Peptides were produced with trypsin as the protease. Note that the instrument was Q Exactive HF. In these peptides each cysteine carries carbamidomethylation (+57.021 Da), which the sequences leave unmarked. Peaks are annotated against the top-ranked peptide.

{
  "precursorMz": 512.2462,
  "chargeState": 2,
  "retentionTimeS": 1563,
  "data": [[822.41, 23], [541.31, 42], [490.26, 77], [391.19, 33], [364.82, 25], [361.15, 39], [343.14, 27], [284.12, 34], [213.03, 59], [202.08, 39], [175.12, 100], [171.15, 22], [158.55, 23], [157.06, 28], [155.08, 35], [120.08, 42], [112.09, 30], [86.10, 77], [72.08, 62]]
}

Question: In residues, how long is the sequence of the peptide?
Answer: Peptide length = 9 residues.

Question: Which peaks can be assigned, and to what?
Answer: 175.12 -> y1 +R; 391.19 -> y3 +SE; 490.26 -> y4 +V; 822.41 -> y7 +GFQ; 202.08 -> b2 +SN; 72.08 -> imm. V; 112.09 -> imm. R-NH3; 120.08 -> imm. F

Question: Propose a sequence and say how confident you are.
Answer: SNGFQVSER (firm, 99%)

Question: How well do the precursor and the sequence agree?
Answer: The theoretical m/z is 512.2463, which gives an error of -0.3 ppm.